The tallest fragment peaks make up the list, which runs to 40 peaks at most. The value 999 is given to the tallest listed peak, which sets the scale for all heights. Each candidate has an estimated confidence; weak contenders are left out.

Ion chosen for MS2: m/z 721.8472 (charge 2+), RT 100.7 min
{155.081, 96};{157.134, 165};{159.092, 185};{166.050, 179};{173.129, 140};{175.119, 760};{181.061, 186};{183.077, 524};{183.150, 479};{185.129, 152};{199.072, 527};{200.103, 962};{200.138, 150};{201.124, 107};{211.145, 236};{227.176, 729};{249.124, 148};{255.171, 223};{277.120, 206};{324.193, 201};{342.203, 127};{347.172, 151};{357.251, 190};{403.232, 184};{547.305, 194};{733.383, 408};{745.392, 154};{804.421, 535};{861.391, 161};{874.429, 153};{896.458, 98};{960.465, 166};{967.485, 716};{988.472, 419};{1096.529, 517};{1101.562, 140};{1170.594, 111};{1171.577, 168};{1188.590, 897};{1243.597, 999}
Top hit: AQFEYAWC[Carbamidomethyl]LVR 99%
Modifications: carbamidomethylation on C8; Elemental formula: C67H95N17O17S; Monoisotopic mass: 1441.6813 Da; Mass error: -1.0 ppm; Share of listed intensity explained: 49%; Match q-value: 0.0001; Species: Bombyx mori
Ions assigned: y1 = 175.119; y4 = 547.305; y5 = 733.383; y6 = 804.421; y7 = 967.485; y8 = 1096.529; y9 = 1243.597; b2 = 200.103; b3 = 347.172; b2-NH3 = 183.077; int(FE-CO) = 249.124; int(FE) = 277.120; immonium W = 159.092

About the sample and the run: Organism(s): Bombyx mori. Conditions of this sample: material: whole animal; time: egg, freshly laid (white); stage: egg. Enzyme used for proteolysis: trypsin. Data were collected with HCD fragmentation on Orbitrap Exploris 480.